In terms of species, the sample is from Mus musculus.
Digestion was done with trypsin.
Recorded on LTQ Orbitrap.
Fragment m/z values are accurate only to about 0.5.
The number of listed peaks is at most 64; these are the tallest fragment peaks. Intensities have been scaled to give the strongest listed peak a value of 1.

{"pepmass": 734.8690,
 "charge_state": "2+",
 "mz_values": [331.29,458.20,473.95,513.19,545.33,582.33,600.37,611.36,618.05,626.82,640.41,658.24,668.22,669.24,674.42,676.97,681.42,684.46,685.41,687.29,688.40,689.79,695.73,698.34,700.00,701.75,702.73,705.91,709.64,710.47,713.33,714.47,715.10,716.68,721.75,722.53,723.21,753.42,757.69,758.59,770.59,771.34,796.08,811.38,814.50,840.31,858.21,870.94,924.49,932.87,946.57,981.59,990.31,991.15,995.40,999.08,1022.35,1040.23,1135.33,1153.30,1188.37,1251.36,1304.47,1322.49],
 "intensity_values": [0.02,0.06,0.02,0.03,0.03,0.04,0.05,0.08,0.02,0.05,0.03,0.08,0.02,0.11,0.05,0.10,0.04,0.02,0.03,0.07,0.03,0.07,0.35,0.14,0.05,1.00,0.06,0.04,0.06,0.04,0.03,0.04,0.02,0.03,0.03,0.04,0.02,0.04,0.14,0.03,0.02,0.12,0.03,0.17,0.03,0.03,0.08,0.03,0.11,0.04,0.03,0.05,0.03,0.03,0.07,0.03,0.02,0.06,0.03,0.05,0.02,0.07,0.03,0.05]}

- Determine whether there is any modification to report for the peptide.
  Affirmative: phosphorylation on S9.

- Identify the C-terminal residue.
  Lysine (K).

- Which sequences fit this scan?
  TDEQALLSS(ph)ILAK (95%)

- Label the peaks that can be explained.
  331.29 = y(3), 611.36 = y(5), 698.34 = y(6), 811.38 = y(7), 924.49 = y(8), 995.40 = y(9), 545.33 = b(5), 658.24 = b(6), 771.34 = b(7), 1322.49 = b(12), 513.19 = y(5)-H3PO4, 600.37 = y(6)-H3PO4, 713.33 = y(7)-H3PO4, 753.42 = b(7)-H2O, 840.31 = b(8)-H2O, 1304.47 = b(12)-H2O

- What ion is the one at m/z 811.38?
  The peak at m/z 811.38 is y(7): the last 7 residues (LSSILAK), charge 1+.

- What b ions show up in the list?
  b5, b6, b7 and b12.

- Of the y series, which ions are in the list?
  y3, y5, y6, y7, y8 and y9.

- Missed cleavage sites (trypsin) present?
  Count: 0.